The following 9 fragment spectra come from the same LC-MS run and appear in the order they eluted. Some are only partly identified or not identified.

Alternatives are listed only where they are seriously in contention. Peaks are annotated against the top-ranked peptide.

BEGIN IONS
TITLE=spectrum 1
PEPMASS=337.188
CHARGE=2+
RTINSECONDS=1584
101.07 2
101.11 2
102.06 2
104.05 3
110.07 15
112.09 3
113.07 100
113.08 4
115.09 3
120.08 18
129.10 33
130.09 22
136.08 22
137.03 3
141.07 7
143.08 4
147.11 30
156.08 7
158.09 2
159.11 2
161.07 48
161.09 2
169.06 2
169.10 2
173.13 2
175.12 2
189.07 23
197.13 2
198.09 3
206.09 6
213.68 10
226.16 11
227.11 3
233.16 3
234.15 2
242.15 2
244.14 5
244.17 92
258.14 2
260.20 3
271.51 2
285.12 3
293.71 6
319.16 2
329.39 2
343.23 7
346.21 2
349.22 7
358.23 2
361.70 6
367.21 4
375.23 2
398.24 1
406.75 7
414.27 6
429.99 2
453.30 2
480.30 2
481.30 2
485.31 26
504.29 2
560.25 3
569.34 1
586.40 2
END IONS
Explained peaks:
y1	147.11
y2	244.17
y3	343.23
y4	414.27
y5	485.31
b2	189.07
y1-H2O	129.10
y1-NH3	130.09
y2-H2O	226.16
a2	161.07
int AA-CO	115.09
int AA	143.08
int VP	197.13
int AAV	242.15
K immonium	101.11
M immonium	104.05
Match: GMAAVPK (0.85)

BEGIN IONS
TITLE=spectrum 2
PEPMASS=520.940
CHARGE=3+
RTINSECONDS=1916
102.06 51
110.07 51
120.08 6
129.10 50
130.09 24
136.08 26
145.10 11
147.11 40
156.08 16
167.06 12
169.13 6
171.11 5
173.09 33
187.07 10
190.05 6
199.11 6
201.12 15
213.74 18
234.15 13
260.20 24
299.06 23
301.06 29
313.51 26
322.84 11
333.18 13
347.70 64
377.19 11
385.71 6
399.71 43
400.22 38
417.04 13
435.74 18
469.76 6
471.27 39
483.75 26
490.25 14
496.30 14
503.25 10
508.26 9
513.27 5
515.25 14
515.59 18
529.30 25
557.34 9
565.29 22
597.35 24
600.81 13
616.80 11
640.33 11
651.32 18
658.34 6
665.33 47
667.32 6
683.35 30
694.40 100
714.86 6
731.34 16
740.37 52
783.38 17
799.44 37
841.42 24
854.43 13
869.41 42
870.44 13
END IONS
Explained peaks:
y1	147.11
y2	260.20
y5	651.32
y6^2	399.71
y1-H2O	129.10
y1-NH3	130.09
y11-NH3^2	667.32
E immonium	102.06
F immonium	120.08
Match: LPDPPRSFDEFLK (0.60)

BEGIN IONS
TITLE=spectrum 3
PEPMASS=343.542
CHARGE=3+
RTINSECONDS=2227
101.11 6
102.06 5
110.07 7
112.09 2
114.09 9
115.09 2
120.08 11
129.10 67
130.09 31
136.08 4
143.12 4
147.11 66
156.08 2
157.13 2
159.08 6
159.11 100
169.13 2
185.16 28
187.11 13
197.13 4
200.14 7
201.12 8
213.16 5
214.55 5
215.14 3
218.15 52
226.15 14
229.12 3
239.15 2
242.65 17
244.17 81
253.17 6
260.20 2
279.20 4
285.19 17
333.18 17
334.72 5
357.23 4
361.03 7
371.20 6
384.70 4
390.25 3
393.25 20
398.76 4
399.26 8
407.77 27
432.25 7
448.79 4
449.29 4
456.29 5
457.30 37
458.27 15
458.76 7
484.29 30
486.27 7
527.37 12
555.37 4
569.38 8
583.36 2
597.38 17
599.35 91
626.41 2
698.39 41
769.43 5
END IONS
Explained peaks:
y1	147.11
y2	218.15
y3	333.18
y4	432.25
y8^2	458.27
b2	213.16
b4	484.29
b4^2	242.65
b5	597.38
y1-H2O	129.10
y1-NH3	130.09
y2-H2O	200.14
y2-NH3	201.12
a2	185.16
a4	456.29
a5	569.38
int VRD	371.20
K immonium	101.11
R-NH3 immonium	112.09
Match: LVRDIVDAK (0.99)

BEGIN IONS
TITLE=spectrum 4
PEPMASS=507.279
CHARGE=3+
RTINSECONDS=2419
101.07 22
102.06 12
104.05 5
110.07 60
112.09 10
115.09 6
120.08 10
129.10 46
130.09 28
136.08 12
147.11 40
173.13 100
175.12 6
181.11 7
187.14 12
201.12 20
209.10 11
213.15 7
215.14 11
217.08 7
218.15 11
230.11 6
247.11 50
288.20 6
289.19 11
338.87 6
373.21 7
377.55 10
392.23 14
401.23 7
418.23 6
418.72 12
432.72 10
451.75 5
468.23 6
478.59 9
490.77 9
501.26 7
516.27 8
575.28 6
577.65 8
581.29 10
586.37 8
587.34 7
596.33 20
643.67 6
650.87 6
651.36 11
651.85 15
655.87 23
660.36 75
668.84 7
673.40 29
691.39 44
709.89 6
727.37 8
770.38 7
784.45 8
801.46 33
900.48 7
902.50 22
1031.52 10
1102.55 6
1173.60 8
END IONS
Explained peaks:
y1	147.11
y2	218.15
y3	289.19
y4	418.23
y11^2	596.33
y12^2	660.36
y13^2	709.89
b2	201.12
b12^2	651.85
y1-H2O	129.10
y1-NH3	130.09
y12-H2O^2	651.36
a2	173.13
Q immonium	101.07
E immonium	102.06
R-NH3 immonium	112.09
Y immonium	136.08
Match: TVQYRVQGAVEAAK (0.95)

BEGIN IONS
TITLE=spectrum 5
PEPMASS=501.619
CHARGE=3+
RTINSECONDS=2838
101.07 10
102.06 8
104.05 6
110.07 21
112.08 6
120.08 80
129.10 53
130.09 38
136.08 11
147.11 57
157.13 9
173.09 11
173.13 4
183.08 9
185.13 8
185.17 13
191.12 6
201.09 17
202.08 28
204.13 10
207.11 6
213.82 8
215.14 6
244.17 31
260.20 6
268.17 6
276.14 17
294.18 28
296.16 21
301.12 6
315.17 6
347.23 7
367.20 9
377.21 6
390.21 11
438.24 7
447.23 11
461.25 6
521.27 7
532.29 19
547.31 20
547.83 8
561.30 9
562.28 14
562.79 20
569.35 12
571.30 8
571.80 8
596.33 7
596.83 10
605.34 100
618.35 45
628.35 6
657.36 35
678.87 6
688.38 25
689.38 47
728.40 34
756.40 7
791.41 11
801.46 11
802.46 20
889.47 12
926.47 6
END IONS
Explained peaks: -
Match: not identified

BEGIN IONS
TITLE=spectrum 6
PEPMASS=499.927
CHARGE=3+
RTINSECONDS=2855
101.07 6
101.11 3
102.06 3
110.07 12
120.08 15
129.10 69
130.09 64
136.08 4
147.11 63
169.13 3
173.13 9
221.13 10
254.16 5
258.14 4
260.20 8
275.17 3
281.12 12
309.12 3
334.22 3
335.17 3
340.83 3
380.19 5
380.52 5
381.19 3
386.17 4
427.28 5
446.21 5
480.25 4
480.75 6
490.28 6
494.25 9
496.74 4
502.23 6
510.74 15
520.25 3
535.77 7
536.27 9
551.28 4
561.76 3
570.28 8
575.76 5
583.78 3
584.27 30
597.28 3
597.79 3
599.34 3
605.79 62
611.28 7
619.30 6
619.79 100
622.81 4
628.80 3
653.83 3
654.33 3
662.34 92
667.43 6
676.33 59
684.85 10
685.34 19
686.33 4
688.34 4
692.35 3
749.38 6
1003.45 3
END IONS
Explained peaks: -
Match: no reliable match

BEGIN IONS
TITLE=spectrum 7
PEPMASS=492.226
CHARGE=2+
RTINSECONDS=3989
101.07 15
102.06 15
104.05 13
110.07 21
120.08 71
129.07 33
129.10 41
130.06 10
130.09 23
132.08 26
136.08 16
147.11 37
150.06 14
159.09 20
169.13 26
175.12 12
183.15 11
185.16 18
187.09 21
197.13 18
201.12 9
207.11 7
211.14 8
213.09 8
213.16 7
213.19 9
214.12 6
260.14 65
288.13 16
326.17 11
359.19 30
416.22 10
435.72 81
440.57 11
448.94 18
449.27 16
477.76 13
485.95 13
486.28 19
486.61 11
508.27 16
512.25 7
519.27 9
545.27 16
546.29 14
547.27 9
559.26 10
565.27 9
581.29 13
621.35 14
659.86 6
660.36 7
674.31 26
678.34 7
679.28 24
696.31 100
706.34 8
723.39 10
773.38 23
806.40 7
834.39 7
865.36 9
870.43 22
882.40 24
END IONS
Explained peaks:
y1	147.11
y5	696.31
y6	882.40
b2	288.13
b4	559.26
y1-H2O	129.10
y1-NH3	130.09
a2	260.14
M immonium	104.05
W immonium	159.09
Match: TWRDM(ox)MK (0.45); else TWRDMM(ox)K (0.25)
Likely interfering peptide: LPVEWPDK, 2+, precursor 492.26. Ions: b2 211.14, y3 359.19, y4 545.27, y5 674.31, y6 773.38, y7 870.43

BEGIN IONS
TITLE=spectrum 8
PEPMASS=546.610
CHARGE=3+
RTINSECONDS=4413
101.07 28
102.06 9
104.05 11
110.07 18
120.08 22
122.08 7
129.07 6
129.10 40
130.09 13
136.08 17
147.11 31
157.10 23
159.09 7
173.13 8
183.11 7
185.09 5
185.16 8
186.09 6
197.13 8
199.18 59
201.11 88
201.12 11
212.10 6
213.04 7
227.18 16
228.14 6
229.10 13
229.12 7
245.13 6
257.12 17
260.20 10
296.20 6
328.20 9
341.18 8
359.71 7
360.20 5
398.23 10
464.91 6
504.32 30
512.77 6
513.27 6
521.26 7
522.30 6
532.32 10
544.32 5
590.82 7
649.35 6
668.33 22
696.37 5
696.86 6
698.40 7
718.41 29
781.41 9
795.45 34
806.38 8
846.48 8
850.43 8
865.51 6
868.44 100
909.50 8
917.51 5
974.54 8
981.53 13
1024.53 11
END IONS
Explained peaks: -
Match: no reliable match

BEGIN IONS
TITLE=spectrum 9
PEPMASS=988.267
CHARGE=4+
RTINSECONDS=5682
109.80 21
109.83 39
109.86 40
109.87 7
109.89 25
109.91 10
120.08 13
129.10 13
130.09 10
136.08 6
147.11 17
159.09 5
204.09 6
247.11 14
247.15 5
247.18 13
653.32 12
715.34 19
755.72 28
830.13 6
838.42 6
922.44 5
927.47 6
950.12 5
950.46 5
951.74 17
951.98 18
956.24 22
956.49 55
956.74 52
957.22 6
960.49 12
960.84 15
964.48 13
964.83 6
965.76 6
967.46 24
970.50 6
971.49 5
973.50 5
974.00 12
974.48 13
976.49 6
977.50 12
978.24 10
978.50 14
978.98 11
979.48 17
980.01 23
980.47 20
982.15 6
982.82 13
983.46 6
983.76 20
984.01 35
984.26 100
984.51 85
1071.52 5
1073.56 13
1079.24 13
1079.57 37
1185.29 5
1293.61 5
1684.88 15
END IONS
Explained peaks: -
Match: no peptide assigned

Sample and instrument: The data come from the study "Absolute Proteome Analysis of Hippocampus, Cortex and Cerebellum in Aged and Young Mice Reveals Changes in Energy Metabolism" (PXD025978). Source organism: Mus musculus. Sample details: strain: C57BL/10J; extract: SDS lysate, MED FASP LysC and trypsin digest. The peptides come from proteins digested with trypsin. MS2 spectra: HCD, acquired on Q Exactive HF.